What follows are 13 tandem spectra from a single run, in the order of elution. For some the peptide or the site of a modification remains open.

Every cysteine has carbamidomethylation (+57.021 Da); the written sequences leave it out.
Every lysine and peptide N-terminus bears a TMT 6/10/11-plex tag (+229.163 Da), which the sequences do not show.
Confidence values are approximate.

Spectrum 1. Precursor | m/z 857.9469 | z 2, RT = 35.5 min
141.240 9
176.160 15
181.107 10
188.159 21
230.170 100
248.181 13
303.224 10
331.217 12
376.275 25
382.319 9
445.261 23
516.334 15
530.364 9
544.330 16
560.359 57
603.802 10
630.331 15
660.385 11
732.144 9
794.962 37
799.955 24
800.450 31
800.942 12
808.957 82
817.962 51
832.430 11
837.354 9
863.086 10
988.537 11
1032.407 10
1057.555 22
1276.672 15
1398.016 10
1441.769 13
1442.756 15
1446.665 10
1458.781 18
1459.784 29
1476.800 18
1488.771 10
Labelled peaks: y1 at 376.275 | y3 at 560.359 | b1 at 331.217 | b2 at 445.261 | b3 at 544.330 | b7 at 832.430 | b8 at 988.537 | b9-H3PO4 at 1057.555 | a1 at 303.224 | a3 at 516.334 | p-H3PO4 2+ at 808.957 | intact tag at 230.170
Interpretation: TNVGSSGRS(+79.97)PSK
Chance of being right: 99%
Alternative assignments: none close
Formula: C62[13C]8H122N19[15N]2O26P
Bonds covered: 7 of 11

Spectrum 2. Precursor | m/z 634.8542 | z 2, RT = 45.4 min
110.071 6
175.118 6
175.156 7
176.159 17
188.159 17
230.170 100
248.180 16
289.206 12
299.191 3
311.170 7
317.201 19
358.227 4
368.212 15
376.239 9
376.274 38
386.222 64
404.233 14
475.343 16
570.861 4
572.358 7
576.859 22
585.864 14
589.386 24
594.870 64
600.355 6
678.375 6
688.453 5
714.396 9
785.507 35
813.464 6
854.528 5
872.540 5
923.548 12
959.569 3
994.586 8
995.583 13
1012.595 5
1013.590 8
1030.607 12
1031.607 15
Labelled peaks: y1 at 376.274 | y2 at 475.343 | y3 at 589.386 | y4 at 688.453 | y5 at 785.507 | b1 at 317.201 | y3-NH3 at 572.358 | y6-H3PO4 at 854.528 | b2-H3PO4 at 386.222 | a1 at 289.206 | p-H3PO4 2+ at 585.864 | PVN internal at 311.170 | intact tag at 230.170
Interpretation: SS(+79.97)PVNVK
Chance of being right: 95%
Alternative assignments: none close
Formula: C47[13C]8H96N11[15N]2O18P
Bonds covered: 6 of 6

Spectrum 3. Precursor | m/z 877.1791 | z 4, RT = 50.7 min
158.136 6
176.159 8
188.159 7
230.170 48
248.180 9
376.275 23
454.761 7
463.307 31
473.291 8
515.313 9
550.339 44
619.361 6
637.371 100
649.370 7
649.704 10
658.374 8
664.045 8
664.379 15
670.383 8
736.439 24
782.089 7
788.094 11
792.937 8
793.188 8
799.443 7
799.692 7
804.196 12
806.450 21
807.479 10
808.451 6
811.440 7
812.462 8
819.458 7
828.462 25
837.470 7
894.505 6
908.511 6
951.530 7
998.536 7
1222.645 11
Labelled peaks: y1 at 376.275 | y2 at 463.307 | y3 at 550.339 | y4 at 637.371 | y5 at 736.439 | y6 at 807.479 | y7 at 894.505 | y8 at 951.530 | y11 at 1222.645 | b2 at 515.313 | y4-H2O at 619.361 | b6-H3PO4 at 908.511 | b6-H3PO4 2+ at 454.761 | intact tag at 230.170
Interpretation: ERPVQS(+79.97)LKTS(+79.97)RDTS(+79.97)PSSGSAVSSSK
Chance of being right: 40%
Alternative assignments: ERPVQS(+79.97)LKT(+79.97)SRDTS(+79.97)PSSGSAVSSSK 25%; ERPVQS(+79.97)LKT(+79.97)S(+79.97)RDTSPSSGSAVSSSK 5%; ERPVQS(+79.97)LKTS(+79.97)RDT(+79.97)SPSSGSAVSSSK 5%
Positional isomers that this scan does not fully resolve.

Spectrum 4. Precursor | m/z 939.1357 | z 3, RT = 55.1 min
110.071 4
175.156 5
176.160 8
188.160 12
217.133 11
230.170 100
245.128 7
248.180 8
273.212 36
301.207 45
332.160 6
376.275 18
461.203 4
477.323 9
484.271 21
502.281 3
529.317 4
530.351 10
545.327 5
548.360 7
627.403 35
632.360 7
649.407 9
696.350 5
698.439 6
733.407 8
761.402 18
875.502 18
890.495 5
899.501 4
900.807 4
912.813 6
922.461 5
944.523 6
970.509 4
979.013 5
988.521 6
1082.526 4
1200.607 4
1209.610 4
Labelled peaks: y1 at 376.275 | y2 at 477.323 | y3 at 548.360 | y4 at 649.407 | y6 at 875.502 | b1 at 301.207 | b3 at 545.327 | b4 at 632.360 | b5 at 761.402 | y3-H2O at 530.351 | y7-H3PO4 at 944.523 | y17-H3PO4 2+ at 979.013 | a1 at 273.212 | a5 at 733.407 | PF-CO internal at 217.133 | PF internal at 245.128 | PFS internal at 332.160 | PFSE internal at 461.203 | intact tag at 230.170
Interpretation: APFSEPGTTSTQRPSS(+79.97)PETATK
Chance of being right: 85%
Alternative assignments: none close
Formula: C112[13C]8H194N29[15N]2O44P
Bonds covered: 9 of 21

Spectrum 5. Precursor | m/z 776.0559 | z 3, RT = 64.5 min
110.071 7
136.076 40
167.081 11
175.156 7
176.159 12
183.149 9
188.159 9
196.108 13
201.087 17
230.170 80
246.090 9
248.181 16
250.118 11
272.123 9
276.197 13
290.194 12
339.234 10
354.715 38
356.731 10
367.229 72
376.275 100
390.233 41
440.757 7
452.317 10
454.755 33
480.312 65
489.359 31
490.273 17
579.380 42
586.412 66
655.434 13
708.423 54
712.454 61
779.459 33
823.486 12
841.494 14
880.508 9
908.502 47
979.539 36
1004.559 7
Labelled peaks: y1 at 376.275 | y2 at 489.359 | y3 at 586.412 | b1 at 367.229 | b2 at 480.312 | b3 at 579.380 | b3 2+ at 290.194 | b4 at 708.423 | b4 2+ at 354.715 | b5 at 779.459 | b5 2+ at 390.233 | b6 at 908.502 | b6 2+ at 454.755 | b7 at 979.539 | b7 2+ at 490.273 | y4-H3PO4 at 655.434 | y5-H3PO4 at 712.454 | y5-H3PO4 2+ at 356.731 | y6-H3PO4 at 841.494 | y7-H3PO4 at 1004.559 | a1 at 339.234 | a2 at 452.317 | a6 at 880.508 | EA internal at 201.087 | MN internal at 246.090 | AEA internal at 272.123 | Imm-H at 110.071 | Imm-Y at 136.076 | intact tag at 230.170
Interpretation: HIVEAEAMNYEGS(+79.97)PIK
Chance of being right: 99%
Alternative assignments: none close
Formula: C94[13C]8H163N22[15N]2O33PS
Bonds covered: 10 of 15

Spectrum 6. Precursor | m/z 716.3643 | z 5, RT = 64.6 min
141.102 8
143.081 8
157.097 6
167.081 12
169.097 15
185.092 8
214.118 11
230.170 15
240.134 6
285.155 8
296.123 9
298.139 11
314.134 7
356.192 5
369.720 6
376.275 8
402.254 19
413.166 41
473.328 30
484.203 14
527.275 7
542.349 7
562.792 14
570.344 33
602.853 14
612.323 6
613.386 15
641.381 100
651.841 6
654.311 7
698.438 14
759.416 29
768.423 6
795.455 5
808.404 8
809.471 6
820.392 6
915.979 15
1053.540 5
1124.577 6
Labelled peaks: y1 at 376.275 | y2 at 473.328 | y4 at 698.438 | y9 2+ at 651.841 | y12 2+ at 808.404 | b2 at 402.254 | b4 at 570.344 | b5 at 641.381 | b7 at 809.471 | b9 at 1053.540 | b10 at 1124.577 | y9-H3PO4 2+ at 602.853 | y12-H3PO4 2+ at 759.416 | y15-H3PO4 2+ at 915.979 | a4 at 542.349 | a5 at 613.386 | AP-CO internal at 141.102 | AA internal at 143.081 | PS-CO internal at 157.097 | PS-H2O internal at 167.081 | AP internal at 169.097 | PS internal at 185.092 | AAA internal at 214.118 | APA internal at 240.134 | AAAA internal at 285.155 | PSE-H2O internal at 296.123 | PAE internal at 298.139 | PSE internal at 314.134 | PAED internal at 413.166 | PAEDA internal at 484.203 | intact tag at 230.170
Interpretation: TAPAAPAEDAVAAAAAAPSEPSEPSRPS(+79.97)PQPK
Chance of being right: 75%
Alternative assignments: TAPAAPAEDAVAAAAAAPSEPSEPS(+79.97)RPSPQPK 15%
Positional isomers that this scan does not fully resolve.

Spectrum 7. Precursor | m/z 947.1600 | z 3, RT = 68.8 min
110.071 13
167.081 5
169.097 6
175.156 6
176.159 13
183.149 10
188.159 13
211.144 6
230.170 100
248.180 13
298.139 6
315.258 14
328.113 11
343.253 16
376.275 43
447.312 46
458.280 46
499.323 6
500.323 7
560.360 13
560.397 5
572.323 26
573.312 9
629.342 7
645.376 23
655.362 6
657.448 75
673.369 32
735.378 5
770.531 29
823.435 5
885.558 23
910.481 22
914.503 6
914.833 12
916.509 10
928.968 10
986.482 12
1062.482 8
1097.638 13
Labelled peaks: y1 at 376.275 | y2 at 447.312 | y3 at 560.397 | y4 at 657.448 | y5 at 770.531 | y6 at 885.558 | y8 at 1097.638 | b1 at 343.253 | b2 at 458.280 | b3 at 572.323 | b4 at 673.369 | b4-H2O at 655.362 | b7-H2O at 910.481 | b16-H3PO4 2+ at 928.968 | b17-H3PO4 2+ at 986.482 | a1 at 315.258 | a4 at 645.376 | p-H3PO4 3+ at 914.503 | PA internal at 169.097 | IP-CO internal at 183.149 | IP internal at 211.144 | PAE internal at 298.139 | PN(+0.98)D internal at 328.113 | intact tag at 230.170 | p-H3PO4 3+ iso1 at 914.833
Interpretation: LDNTPASPPRS(+79.97)PAEPN(+0.98)DIPIAK
Chance of being right: 90%
Alternative assignments: none close
Formula: C116[13C]8H202N29[15N]2O42P
Bonds covered: 11 of 21

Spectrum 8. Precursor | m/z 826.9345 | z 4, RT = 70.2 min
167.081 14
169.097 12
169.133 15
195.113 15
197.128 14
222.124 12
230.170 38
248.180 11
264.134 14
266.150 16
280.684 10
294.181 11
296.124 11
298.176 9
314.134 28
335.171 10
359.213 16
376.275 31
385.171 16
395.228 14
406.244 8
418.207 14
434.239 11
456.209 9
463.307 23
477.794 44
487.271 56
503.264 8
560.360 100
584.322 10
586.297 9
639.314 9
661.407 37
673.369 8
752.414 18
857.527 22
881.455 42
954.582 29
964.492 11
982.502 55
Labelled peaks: y1 at 376.275 | y2 at 463.307 | y3 at 560.360 | y3 2+ at 280.684 | y4 at 661.407 | y6 at 857.527 | y7 at 954.582 | y7 2+ at 477.794 | b1 at 359.213 | b2 at 487.271 | b3 at 584.322 | b5 at 752.414 | b6 at 881.455 | b7 at 982.502 | b7-H2O at 964.492 | PA internal at 169.097 | PV-CO internal at 169.133 | PP internal at 195.113 | PV internal at 197.128 | PPA internal at 266.150 | PPV internal at 294.181 | PVT internal at 298.176 | PPVT internal at 395.228 | PPAPA internal at 434.239 | intact tag at 230.170
Interpretation: EQPPAETPT(+79.97)DAAVLTSPPAPAPPVTPSK
Chance of being right: 50%
Alternative assignments: EQPPAETPTDAAVLTS(+79.97)PPAPAPPVTPSK 30%
Positional isomers that this scan does not fully resolve.

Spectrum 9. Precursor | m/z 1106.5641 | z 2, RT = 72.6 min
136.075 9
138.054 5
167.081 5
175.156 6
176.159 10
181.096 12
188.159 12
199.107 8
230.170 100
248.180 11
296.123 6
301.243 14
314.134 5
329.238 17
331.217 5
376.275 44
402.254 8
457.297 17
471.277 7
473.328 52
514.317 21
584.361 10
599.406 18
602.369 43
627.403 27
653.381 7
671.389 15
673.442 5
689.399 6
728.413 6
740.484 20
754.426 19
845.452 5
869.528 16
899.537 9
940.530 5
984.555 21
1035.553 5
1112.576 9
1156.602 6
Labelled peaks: y1 at 376.275 | y3 at 602.369 | y4 at 689.399 | b1 at 329.238 | b2 at 457.297 | b3 at 514.317 | b4 at 627.403 | b5 at 740.484 | b6 at 869.528 | b7 at 984.555 | b9 at 1156.602 | y3-H2O at 584.361 | y4-H2O at 671.389 | a1 at 301.243 | a4 at 599.406 | SPE-H2O internal at 296.123 | SPE internal at 314.134 | intact tag at 230.170
Interpretation: VQGLLEN(+0.98)GDS(+79.97)VTSPEK
Chance of being right: 90%
Alternative assignments: none close
Formula: C86[13C]8H157N20[15N]2O36P
Bonds covered: 11 of 15

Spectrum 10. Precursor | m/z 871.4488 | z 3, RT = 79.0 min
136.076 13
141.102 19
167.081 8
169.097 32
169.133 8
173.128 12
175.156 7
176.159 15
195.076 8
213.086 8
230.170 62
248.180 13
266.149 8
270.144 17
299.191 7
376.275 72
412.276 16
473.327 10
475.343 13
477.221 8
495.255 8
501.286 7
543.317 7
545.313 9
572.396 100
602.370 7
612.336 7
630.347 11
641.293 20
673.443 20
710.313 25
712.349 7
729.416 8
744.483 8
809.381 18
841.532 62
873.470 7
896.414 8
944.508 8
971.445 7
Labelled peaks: y1 at 376.275 | y2 at 475.343 | y3 at 572.396 | y4 at 673.443 | y5 at 744.483 | y6 at 841.532 | b3 at 641.293 | b7 at 971.445 | b2-H3PO4 at 412.276 | b3-H3PO4 at 543.317 | b4-H3PO4 at 630.347 | b4-H2O at 710.313 | b5-H3PO4 at 729.416 | b5-H2O at 809.381 | b6-H2O at 896.414 | b7-H3PO4 at 873.470 | b8-H3PO4 at 944.508 | PA-CO internal at 141.102 | PA internal at 169.097 | PAT internal at 270.144 | intact tag at 230.170
Interpretation: S(+79.97)LMSVSGAETVN(+0.98)GEVPATPVK
Chance of being right: 70%
Alternative assignments: S(+79.97)LMSVSGAETVNGEVPATPVK at M+1 20%
Deamidation and a 13C precursor both add about 1 Da.

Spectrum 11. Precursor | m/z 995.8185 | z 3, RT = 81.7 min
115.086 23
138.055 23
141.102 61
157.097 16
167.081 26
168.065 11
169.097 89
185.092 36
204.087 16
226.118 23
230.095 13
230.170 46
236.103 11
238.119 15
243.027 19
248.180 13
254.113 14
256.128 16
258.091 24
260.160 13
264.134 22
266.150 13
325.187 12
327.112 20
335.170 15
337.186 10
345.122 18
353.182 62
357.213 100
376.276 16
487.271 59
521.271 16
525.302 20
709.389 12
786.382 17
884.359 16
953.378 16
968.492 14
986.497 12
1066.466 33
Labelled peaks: y3 at 260.160 | y4 at 357.213 | y6 at 525.302 | y8 at 709.389 | b6 at 884.359 | b3-H3PO4 at 487.271 | b6-H3PO4 at 786.382 | b7-H2O at 953.378 | b8-H3PO4 at 986.497 | b8-H2O at 1066.466 | PAG internal at 226.118 | SPA-H2O internal at 238.119 | SPA internal at 256.128 | PAP internal at 266.150 | PCS-H2O internal at 327.112 | PAPA internal at 337.186 | PCS internal at 345.122 | SPAP internal at 353.182 | PAPSPA internal at 521.271 | intact tag at 230.170
Interpretation: STS(+79.97)PSDSLPCSLAGSPAPSPAPSPAPAGL
Chance of being right: 70%
Alternative assignments: ST(+79.97)SPSDSLPCSLAGSPAPSPAPSPAPAGL 10%
Positional isomers that this scan does not fully resolve.

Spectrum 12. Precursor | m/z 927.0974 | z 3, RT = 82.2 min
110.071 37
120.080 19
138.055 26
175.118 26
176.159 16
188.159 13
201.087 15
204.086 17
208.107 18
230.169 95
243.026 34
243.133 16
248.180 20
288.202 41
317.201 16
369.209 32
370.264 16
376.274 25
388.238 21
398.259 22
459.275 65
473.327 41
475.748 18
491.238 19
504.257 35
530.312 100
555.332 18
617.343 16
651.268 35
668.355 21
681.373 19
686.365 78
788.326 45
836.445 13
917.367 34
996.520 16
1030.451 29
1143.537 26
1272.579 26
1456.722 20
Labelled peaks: y1 at 175.118 | y4 at 491.238 | y5 at 651.268 | y6 at 788.326 | y7 at 917.367 | y8 at 1030.451 | y9 at 1143.537 | y10 at 1272.579 | b1 at 317.201 | b2 at 388.238 | b3 at 459.275 | b4 at 530.312 | b5 at 617.343 | b6-H3PO4 at 686.365 | AE internal at 201.087 | LE internal at 243.133 | Imm-H at 110.071 | intact tag at 230.169
Interpretation: SAAASS(+79.97)PAGGGAEALELLEHCGVCR
Chance of being right: 98%
Alternative assignments: none close
Formula: C108[13C]4H185N33[15N]O42PS2
Bonds covered: 13 of 24

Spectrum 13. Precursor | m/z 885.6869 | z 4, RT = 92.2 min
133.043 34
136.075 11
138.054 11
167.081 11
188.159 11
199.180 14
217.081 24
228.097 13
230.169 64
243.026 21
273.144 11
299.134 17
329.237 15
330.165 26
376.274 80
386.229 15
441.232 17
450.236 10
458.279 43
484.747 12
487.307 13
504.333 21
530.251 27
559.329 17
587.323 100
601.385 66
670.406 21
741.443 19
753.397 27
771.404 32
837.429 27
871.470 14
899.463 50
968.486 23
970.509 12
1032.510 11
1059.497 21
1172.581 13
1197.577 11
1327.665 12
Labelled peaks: y1 at 376.274 | y2 at 504.333 | y3 at 601.385 | b1 at 329.237 | b2 at 458.279 | b3 at 587.323 | b5 at 771.404 | b6 at 899.463 | b7 at 1059.497 | b8 at 1172.581 | y2-NH3 at 487.307 | y4-H3PO4 at 670.406 | y5-H3PO4 at 741.443 | b5-H2O at 753.397 | a3 at 559.329 | a6 at 871.470 | SE internal at 217.081 | ISE internal at 330.165 | Imm-C(cam) at 133.043 | intact tag at 230.169
Interpretation: VEEPSQCLASGTAISELIIEDNNAS(+79.97)PQK at M+1
Chance of being right: 85%
Alternative assignments: none close
Formula: C141[13C]8H247N36[15N]2O56PS
Bonds covered: 10 of 27

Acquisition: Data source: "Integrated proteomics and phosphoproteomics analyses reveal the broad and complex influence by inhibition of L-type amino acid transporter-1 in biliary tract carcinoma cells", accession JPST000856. The sample comes from Homo sapiens. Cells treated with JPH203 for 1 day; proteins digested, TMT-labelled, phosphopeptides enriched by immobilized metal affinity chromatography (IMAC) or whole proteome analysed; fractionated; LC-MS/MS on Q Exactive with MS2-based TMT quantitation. Sample conditions: strain: KKU-213; material: biliary tract cancer cells; extract: IMAC phosphopeptide enrichment. Protease: trypsin. The peptides were measured on Q Exactive.